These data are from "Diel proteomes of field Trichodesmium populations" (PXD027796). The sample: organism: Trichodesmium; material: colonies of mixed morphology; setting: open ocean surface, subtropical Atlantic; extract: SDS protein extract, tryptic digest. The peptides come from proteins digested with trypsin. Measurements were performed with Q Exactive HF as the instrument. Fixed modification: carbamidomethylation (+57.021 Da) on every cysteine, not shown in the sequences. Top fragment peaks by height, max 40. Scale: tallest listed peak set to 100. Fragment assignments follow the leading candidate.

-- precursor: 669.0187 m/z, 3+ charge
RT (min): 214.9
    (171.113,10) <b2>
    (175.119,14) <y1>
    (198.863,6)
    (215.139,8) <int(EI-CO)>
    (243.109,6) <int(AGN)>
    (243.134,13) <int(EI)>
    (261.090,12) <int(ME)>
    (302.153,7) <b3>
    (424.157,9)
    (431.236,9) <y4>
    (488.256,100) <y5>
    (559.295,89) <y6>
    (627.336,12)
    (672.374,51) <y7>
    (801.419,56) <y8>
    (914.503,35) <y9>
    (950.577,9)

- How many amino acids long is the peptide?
  It contains 19 residues.

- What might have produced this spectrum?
  AVMEYLAAEILELAGNAAR
Match probability: 99%

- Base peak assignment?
  m/z 488.256 is due to y5, that is, the last 5 residues (GNAAR), charge 1+.

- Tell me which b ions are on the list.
  b2 and b3.